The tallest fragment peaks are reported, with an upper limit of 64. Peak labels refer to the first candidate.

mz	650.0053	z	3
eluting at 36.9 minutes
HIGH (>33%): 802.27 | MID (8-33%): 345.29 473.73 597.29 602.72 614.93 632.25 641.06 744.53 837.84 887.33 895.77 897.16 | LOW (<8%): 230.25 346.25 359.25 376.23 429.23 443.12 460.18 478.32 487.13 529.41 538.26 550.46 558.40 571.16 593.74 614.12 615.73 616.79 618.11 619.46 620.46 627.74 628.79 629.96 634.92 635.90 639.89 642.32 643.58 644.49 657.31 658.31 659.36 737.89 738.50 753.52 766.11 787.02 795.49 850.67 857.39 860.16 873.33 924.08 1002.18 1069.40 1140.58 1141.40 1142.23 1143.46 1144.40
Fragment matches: 345.29 -> y3, 460.18 -> y4, 473.73 -> y6++, 538.26 -> y7++, 602.72 -> y8++, 795.49 -> y12++, 359.25 -> b1, 487.13 -> b2, 558.40 -> b3, 873.33 -> b6, 802.27 -> b10++, 837.84 -> b11++, 887.33 -> b12++, 597.29 -> b4-H2O, 744.53 -> b5 or b9++
Best candidate: (+229.16)-EQAGEEEK(+229.16)EDAVR
Est. probability: 99%
Elemental formula: C75[13C]8H136N20[15N]2O31
Calculated monoisotopic mass: 1946.9951 Da
Share of listed intensity explained: 47%
From protein: Sodium channel protein type 2 subunit alpha (Scn2a, B1AWN6)
Organism: Mus musculus
Residues whose order the peaks leave open: G4-E5, K8-E9

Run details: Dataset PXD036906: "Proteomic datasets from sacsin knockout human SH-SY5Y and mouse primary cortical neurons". organism=Mus musculus. For digestion, trypsin was used. Fragmented using CID. Low-resolution MS/MS; allow 0.5 m/z on fragment masses.